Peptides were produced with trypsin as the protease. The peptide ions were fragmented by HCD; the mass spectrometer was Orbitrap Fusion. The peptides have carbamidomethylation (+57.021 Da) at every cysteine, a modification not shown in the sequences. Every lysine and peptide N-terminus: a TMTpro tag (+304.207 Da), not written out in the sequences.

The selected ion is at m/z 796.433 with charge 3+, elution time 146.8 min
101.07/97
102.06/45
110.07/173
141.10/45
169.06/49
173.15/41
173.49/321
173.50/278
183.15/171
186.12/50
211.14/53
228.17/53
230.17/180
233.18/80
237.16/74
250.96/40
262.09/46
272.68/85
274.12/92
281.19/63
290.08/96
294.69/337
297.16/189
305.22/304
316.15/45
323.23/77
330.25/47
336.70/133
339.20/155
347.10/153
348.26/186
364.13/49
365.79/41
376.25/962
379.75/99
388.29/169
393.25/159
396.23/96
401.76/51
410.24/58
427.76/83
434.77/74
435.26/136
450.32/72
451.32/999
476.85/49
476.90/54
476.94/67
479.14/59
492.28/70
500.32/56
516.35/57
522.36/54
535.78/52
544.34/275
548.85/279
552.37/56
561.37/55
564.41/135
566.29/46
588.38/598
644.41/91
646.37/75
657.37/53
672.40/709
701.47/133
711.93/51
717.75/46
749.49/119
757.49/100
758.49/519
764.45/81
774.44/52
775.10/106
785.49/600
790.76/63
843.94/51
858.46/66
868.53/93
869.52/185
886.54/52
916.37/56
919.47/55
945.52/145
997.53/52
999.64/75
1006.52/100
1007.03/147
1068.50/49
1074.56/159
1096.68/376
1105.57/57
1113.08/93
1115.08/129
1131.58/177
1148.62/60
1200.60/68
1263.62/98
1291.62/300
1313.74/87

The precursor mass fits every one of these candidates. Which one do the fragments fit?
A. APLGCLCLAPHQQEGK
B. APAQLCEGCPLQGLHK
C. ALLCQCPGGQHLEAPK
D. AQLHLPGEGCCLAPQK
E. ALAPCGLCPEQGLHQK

B fits best.

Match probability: 99%
Annotation:
101.07 imm Q
102.06 imm E
110.07 imm H
183.15 int(PL-CO)
211.14 int(PL)
262.09 int(CE-CO)
274.12 int(LC)
290.08 int(CE)
294.69 y2++
297.16 int(PAQ)
305.22 cleaved tag
339.20 int(PLQ)
347.10 int(CEG)
348.26 a1
376.25 b1
379.75 y4++
396.23 int(PLQG)
410.24 int(PAQL)
435.26 y5-NH3++
451.32 y1
500.32 y6++
516.35 a3
544.34 b3
548.85 y7++
588.38 y2
644.41 a4
646.37 int(PLQGLH)
657.37 y9++
672.40 b4
701.47 y3
758.49 y4
785.49 b5
790.76 p-NH3+++
869.52 y5-NH3
886.54 y5
945.52 b6
997.53 y15-H2O++
999.64 y6
1006.52 y15++
1007.03 y15++ iso1
1074.56 b7
1096.68 y7
1131.58 b8
1263.62 a9
1291.62 b9
1313.74 y9